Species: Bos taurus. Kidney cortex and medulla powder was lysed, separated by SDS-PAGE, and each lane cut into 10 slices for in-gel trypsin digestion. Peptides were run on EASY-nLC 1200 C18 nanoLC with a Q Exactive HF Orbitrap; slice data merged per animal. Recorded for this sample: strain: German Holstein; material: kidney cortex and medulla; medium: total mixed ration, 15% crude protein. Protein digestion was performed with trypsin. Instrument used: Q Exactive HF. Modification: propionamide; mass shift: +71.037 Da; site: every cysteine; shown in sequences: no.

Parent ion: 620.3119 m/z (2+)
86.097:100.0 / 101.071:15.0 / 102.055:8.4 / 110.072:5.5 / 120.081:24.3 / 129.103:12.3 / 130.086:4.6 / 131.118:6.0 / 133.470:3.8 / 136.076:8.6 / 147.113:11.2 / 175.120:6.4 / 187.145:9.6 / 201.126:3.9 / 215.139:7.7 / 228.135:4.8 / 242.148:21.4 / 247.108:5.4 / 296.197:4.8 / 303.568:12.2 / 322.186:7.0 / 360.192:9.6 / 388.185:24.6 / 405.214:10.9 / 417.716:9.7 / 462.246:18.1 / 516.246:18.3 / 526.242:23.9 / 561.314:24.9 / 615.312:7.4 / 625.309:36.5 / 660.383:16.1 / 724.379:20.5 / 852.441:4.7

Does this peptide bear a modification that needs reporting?
Yes. Reportable: cyclisation to pyroglutamate on the N-terminus and oxidation on M8.

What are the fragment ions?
{"175.120": "y1", "322.186": "y2", "526.242": "y4", "625.309": "y5", "724.379": "y6", "852.441": "y7", "388.185": "b3", "516.246": "b4", "615.312": "b5", "462.246": "y4-CH4SO", "561.314": "y5-CH4SO", "660.383": "y6-CH4SO", "247.108": "a2", "360.192": "a3", "228.135": "int. QV", "242.148": "int. LQ", "405.214": "int. YLQ", "86.097": "immonium L/I", "101.071": "immonium Q", "120.081": "immonium F", "136.076": "immonium Y"}

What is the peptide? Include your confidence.
[Gln->pyro-Glu]-QYLQVVGM[Oxidation]FR
ID confidence: confident

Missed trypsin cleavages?
Missed cleavages: none.